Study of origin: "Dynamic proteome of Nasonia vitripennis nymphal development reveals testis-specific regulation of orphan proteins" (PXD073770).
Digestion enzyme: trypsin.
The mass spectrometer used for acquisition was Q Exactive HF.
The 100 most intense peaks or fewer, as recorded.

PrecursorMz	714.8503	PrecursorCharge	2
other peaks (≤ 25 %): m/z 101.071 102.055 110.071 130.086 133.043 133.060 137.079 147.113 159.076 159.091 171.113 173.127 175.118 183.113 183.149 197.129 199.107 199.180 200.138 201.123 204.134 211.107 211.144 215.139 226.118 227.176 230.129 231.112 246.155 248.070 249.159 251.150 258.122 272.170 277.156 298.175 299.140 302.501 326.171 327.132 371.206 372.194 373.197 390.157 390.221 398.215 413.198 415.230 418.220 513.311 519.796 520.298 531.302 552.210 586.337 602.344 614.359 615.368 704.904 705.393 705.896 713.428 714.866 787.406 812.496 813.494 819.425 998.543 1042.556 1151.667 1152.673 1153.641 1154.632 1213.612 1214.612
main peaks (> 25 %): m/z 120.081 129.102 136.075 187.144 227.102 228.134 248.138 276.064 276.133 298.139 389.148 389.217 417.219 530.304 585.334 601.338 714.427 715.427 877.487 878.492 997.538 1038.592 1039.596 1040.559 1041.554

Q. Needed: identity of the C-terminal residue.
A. Arginine, R.

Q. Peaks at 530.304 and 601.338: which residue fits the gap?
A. The gap comes to 71.034. The residue that fits is alanine (A), residue mass 71.037.

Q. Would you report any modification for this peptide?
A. Yes, it bears carbamidomethylation on C2.

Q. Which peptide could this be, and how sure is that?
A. DC[Carbamidomethyl]LYYLAIGNAR (confidence 99%)

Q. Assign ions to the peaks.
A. 175.118: y1, 246.155: y2, 417.219: y4, 530.304: y5, 601.338: y6, 877.487: y8, 1153.641: y10, 276.064: b2, 389.148: b3, 552.210: b4, 248.070: a2, 133.043: imm C(cam), 136.075: imm Y, 137.079: imm Y isotope, 418.220: y4 isotope, 602.344: y6 isotope, 878.492: y8 isotope
Likely co-fragmented peptide: QFLPEVVTPAIGR [z=2] - 276.133: b2, 389.217: b3, 513.311: y5, 614.359: y6, 713.428: y7, 812.496: y8, 1038.592: y10, 1151.667: y11